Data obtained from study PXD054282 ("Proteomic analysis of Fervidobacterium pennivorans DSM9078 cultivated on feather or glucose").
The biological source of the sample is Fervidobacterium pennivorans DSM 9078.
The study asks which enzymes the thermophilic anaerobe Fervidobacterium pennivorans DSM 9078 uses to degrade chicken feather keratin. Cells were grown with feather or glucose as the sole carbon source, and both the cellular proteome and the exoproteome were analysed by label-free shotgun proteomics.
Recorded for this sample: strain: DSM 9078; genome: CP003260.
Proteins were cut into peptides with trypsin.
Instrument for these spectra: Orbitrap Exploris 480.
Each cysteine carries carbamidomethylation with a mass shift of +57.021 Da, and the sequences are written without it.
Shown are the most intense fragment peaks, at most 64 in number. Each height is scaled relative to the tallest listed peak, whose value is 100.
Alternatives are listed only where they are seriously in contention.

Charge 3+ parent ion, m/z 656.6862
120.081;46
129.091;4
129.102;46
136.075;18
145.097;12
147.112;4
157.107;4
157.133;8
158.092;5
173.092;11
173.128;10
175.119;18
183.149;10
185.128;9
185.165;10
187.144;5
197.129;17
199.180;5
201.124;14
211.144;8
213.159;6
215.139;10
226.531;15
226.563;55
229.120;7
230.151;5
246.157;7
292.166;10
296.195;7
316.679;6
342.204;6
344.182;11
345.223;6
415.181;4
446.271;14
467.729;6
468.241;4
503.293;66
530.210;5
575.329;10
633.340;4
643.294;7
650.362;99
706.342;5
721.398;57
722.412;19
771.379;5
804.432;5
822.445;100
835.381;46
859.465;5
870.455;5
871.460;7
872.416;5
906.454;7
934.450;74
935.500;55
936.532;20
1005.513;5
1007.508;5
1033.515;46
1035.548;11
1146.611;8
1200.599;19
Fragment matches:
120.08	immonium F
136.08	immonium Y
145.10	internal-TA-CO
157.11	y1-H2O
158.09	y1-NH3
173.09	internal-TA
173.13	internal-TV-CO
175.12	y1
185.17	internal-VI-CO
187.14	internal-IT-CO
197.13	internal-IT-H2O
201.12	internal-TV
213.16	internal-VI
215.14	internal-IT
229.12	internal-LD
246.16	y2
292.17	b2
316.68	y6-H2O++
345.22	y3
415.18	internal-LDDA
446.27	y4
467.73	b8++
503.29	y5
633.34	y6-NH3
650.36	y6
706.34	b6
721.40	y7
804.43	y8-H2O
822.45	y8
835.38	b7
906.45	a8
934.45	b8
1033.52	b9
1146.61	b10
Leading candidate: YKLDDAEVVITAFGTVAR (0.99)
PTMs: none
Precursor error: +0.2 ppm
Cleavages seen: 13 of 17
Species: Fervidobacterium pennivorans
Peptide ends: one end was not made by the enzyme